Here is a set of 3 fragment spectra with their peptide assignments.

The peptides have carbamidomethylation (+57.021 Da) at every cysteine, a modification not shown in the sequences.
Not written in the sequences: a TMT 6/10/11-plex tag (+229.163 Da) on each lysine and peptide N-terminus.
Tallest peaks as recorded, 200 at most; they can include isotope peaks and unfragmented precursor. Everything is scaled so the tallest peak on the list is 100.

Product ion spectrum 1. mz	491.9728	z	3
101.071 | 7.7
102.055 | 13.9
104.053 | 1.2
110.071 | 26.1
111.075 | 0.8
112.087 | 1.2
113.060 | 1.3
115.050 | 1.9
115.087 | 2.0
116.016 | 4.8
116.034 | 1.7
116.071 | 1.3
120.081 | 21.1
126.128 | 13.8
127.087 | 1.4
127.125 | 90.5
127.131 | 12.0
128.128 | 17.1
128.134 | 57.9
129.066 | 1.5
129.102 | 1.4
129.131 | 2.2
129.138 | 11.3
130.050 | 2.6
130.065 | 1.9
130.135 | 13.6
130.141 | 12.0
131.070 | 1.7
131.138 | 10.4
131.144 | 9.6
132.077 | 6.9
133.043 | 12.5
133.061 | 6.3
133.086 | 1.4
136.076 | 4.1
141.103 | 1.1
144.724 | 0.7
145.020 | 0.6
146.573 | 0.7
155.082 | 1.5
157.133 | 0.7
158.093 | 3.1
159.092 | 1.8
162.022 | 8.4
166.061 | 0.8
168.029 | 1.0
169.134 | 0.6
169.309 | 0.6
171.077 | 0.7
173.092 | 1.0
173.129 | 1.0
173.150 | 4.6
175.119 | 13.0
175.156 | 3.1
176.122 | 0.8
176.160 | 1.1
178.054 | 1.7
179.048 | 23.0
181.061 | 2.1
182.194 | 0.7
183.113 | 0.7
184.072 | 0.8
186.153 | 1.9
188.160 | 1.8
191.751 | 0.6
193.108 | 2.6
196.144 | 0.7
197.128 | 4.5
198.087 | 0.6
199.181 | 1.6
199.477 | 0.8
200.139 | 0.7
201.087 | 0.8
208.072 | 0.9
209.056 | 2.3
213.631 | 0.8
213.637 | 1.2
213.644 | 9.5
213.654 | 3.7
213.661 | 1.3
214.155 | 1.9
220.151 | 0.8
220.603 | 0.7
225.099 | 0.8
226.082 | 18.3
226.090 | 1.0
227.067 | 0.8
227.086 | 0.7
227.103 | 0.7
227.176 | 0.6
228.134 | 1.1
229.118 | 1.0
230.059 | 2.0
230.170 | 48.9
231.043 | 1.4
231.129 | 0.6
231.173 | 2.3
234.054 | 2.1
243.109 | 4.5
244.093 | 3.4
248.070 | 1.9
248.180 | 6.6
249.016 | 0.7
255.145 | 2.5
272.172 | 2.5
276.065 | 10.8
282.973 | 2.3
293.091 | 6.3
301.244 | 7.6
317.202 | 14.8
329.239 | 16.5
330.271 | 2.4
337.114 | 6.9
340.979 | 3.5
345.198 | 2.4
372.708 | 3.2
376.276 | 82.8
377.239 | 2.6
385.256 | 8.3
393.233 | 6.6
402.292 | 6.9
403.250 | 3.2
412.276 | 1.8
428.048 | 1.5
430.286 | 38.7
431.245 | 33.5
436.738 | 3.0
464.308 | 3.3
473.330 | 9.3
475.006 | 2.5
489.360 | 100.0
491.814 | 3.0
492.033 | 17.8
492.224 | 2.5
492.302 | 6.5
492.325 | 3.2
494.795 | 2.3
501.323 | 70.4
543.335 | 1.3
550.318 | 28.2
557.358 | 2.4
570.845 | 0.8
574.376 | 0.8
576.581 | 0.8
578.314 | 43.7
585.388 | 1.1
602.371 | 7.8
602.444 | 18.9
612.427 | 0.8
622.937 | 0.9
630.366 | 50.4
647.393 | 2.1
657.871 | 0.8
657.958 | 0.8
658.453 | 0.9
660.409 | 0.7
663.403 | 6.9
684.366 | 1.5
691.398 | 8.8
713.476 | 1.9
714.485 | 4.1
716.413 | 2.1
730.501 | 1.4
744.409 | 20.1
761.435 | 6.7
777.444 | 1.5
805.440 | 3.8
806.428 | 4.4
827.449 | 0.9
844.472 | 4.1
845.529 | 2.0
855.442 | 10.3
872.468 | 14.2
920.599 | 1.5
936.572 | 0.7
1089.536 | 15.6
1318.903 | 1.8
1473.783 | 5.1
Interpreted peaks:
376.276 → y1+ +K
489.360 → y2+ +L
602.444 → y3+ +L
730.501 → y4+ +Q
744.409 → b6+
872.468 → b7+ +Q
713.476 → y4-NH3+
855.442 → b7-NH3+
501.323 → a3+
716.413 → a6+
844.472 → a7+
101.071 → immonium Q
102.055 → immonium E
230.170 → cleaved tag
126.128 → reporter
127.125 → reporter
127.131 → reporter
128.128 → reporter
128.134 → reporter
129.131 → reporter
129.138 → reporter
130.135 → reporter
130.141 → reporter
131.138 → reporter
131.144 → reporter
231.173 → cleaved tag isotope
Peptide: GELSAGQLLK
How sure: 90%
Alternatives: none found
Theoretical neutral mass: 1472.8968 Da; Explained intensity: 48%; Protein's organism: Homo sapiens

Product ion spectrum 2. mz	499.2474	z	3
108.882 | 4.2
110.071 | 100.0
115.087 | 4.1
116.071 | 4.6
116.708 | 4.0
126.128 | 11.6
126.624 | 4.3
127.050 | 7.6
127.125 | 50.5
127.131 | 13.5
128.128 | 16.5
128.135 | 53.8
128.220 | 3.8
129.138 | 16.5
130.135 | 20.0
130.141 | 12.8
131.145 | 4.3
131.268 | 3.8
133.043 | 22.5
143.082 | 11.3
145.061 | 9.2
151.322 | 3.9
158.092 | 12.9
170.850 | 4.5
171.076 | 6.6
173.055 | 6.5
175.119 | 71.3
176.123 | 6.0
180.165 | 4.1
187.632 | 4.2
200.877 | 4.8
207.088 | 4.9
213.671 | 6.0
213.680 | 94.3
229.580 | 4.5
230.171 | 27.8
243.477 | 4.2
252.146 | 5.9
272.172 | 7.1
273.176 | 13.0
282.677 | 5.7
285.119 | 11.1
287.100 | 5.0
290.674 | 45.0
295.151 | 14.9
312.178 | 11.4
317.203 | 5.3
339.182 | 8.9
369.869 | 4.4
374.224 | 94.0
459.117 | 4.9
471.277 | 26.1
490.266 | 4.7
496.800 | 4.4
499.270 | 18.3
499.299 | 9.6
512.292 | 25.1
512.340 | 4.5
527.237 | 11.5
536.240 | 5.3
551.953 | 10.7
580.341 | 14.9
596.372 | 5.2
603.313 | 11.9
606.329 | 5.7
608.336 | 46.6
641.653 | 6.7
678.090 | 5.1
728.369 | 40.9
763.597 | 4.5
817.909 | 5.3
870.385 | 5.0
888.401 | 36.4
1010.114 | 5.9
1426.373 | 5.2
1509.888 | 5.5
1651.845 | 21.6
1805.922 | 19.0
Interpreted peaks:
175.119 → y1+ +R
312.178 → y2+ +H
512.292 → y4+ +SI
728.369 → y6+ +SE
888.401 → y7+ +C
317.203 → b1+ +S
374.224 → b2+ +G
471.277 → b3+ +P
608.336 → b4+ +H
536.240 → b8++
158.092 → y1-NH3+
295.151 → y2-NH3+
870.385 → y7-H2O+
527.237 → b8-H2O++
580.341 → a4+
110.071 → immonium H
133.043 → immonium C(cam)
230.171 → cleaved tag
126.128 → reporter
127.125 → reporter
127.131 → reporter
128.128 → reporter
128.135 → reporter
129.138 → reporter
130.135 → reporter
130.141 → reporter
131.145 → reporter
176.123 → y1+ isotope
Peptide: SGPHCSESIHR
How sure: 99%
Alternatives: none found
Theoretical neutral mass: 1494.7201 Da; Explained intensity: 62%; Protein's organism: Homo sapiens

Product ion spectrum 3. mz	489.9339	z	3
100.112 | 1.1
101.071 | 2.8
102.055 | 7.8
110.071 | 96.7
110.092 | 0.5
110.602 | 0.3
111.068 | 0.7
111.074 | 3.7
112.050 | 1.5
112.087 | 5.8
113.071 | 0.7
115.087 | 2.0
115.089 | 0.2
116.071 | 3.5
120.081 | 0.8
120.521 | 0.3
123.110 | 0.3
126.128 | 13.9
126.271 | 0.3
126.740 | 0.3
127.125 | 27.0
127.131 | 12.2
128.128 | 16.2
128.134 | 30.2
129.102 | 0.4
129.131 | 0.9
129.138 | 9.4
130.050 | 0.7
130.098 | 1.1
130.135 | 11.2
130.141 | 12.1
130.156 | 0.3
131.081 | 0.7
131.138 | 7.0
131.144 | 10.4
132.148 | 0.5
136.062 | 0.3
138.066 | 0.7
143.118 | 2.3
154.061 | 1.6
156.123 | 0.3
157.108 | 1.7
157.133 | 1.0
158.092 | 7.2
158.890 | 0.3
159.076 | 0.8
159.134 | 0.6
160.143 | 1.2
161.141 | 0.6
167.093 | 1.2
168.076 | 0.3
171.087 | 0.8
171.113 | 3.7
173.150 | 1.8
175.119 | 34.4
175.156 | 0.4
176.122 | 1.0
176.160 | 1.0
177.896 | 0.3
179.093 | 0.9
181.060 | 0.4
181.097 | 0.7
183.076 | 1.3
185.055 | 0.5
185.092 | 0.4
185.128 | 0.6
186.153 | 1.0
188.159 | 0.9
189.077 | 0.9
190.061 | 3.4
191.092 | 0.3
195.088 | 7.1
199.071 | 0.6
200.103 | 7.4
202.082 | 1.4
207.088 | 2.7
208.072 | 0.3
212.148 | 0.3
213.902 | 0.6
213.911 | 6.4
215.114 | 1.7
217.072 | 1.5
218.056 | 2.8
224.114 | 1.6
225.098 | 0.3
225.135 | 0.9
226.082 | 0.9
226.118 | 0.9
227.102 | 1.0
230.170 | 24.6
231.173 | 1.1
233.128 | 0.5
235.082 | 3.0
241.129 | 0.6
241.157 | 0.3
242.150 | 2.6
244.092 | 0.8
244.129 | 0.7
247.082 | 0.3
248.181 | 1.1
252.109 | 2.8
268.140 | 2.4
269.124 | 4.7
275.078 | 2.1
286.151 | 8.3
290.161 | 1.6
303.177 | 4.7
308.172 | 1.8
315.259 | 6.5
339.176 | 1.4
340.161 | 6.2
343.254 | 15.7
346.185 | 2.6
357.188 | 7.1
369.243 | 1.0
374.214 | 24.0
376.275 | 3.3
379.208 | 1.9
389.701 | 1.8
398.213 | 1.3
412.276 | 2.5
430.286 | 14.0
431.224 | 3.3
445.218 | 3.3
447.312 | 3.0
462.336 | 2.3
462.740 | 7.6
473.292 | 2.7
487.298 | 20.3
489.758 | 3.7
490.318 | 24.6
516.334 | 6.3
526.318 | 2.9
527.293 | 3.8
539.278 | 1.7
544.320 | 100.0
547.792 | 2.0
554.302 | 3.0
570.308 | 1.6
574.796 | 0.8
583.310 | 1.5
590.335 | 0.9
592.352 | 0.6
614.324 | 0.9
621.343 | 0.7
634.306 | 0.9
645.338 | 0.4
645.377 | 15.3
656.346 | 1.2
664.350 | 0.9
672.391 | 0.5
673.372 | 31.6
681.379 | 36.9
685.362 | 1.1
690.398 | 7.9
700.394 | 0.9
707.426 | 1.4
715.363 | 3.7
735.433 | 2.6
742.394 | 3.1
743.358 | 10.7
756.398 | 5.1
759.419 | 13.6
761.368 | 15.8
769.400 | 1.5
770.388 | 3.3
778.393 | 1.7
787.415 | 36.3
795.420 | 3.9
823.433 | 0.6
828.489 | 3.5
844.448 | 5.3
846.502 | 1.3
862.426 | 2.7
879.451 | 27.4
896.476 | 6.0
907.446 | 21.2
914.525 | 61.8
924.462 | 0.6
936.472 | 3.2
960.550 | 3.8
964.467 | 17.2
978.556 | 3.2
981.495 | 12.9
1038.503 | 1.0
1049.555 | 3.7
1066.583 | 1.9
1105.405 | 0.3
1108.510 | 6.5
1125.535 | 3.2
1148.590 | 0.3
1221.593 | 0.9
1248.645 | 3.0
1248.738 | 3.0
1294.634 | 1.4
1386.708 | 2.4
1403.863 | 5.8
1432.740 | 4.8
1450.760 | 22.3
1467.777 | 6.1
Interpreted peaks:
175.119 → y1+ +R
303.177 → y2+ +Q
374.214 → y3+ +A
487.298 → y4+ +I
681.379 → y6+ +HG
795.420 → y7+ +N
398.213 → y7++
1038.503 → y9+ +NE
1125.535 → y10+ +S
343.254 → b1+ +L
430.286 → b2+ +S
673.372 → b4+ +NE
787.415 → b5+ +N
462.740 → b6++ +H
981.495 → b7+ +G
547.792 → b8++ +I
583.310 → b9++ +A
157.108 → y1-H2O+
158.092 → y1-NH3+
286.151 → y2-NH3+
357.188 → y3-NH3+
664.350 → y6-NH3+
778.393 → y7-NH3+
389.701 → y7-NH3++
1108.510 → y10-NH3+
412.276 → b2-H2O+
526.318 → b3-H2O+
656.346 → b4-NH3+
769.400 → b5-H2O+
770.388 → b5-NH3+
907.446 → b6-NH3+
964.467 → b7-NH3+
539.278 → b8-NH3++
1148.590 → b9-NH3+
574.796 → b9-NH3++
315.259 → a1+
516.334 → a3+
645.377 → a4+
759.419 → a5+
1467.777 → parent+
143.118 → int(GI-CO)
157.133 → int(IA-CO)
167.093 → int(HG-CO)
171.113 → int(GI)
185.128 → int(IA)
195.088 → int(HG)
200.103 → int(AQ)
202.082 → int(SN)
224.114 → int(NH-CO)
226.082 → int(NE-H2O)
242.150 → int(GIA)
244.092 → int(NE)
252.109 → int(NH)
308.172 → int(HGI)
379.208 → int(HGIA)
101.071 → immonium Q
102.055 → immonium E
110.071 → immonium H
112.087 → immonium R-NH3
230.170 → cleaved tag
126.128 → reporter
127.125 → reporter
127.131 → reporter
128.128 → reporter
128.134 → reporter
129.131 → reporter
129.138 → reporter
130.135 → reporter
130.141 → reporter
131.138 → reporter
131.144 → reporter
132.148 → reporter isotope
176.122 → y1+ isotope
231.173 → cleaved tag isotope
Peptide: LSNENHGIAQR
How sure: 99%
Alternatives: none found
Theoretical neutral mass: 1466.7793 Da; Explained intensity: 60%; Protein's organism: Homo sapiens

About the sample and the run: The sample was taken from Homo sapiens. The protein sample was treated with trypsin for digestion. Instrument for these spectra: Q Exactive HF-X. Where isotope peaks gave a fragment's charge, it was converted to its singly charged m/z.